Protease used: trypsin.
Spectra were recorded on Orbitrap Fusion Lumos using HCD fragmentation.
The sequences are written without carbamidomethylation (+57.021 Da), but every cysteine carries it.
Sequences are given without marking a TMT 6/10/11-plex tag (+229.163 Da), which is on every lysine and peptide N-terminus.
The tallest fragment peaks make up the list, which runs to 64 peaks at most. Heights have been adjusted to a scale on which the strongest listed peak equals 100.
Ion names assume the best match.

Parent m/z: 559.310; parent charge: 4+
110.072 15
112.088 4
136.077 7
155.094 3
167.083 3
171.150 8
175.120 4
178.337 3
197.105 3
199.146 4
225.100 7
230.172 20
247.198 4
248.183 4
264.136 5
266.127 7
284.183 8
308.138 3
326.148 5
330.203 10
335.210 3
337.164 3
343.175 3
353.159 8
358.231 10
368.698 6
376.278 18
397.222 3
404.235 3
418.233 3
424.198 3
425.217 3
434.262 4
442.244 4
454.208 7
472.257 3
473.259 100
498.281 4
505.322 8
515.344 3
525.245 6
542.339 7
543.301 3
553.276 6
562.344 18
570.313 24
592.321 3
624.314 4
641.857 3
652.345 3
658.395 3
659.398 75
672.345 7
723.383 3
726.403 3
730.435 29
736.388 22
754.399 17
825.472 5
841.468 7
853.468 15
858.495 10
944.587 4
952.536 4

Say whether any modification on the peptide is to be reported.
No reportable modification.

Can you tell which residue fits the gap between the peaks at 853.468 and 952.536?
The gap comes to 99.068. The residue that fits is valine (V), residue mass 99.068.

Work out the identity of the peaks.
110.072 is H immonium; 171.150 is internal VV-CO; 197.105 is internal SH-CO; 199.146 is internal VV; 225.100 is internal SH; 230.172 is cleaved tag; 266.127 is internal HQ; 308.138 is internal TSH-H2O; 326.148 is internal TSH; 330.203 is y4++; 337.164 is internal HQA; 353.159 is internal SHQ; 358.231 is b1; 376.278 is y1; 424.198 is internal SHQA; 425.217 is internal VTSH; 454.208 is internal TSHQ; 473.259 is b2; 498.281 is y7++; 505.322 is y2; 562.344 is y3; 570.313 is b3; 592.321 is y9++; 641.857 is y10++; 659.398 is y4; 726.403 is a5; 730.435 is y5; 736.388 is b5-H2O; 754.399 is b5; 825.472 is a6; 841.468 is y6-NH3; 853.468 is b6; 858.495 is y6; 952.536 is b7

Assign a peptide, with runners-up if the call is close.
1. QDPPSVVVTSHQAPGEK | 0.99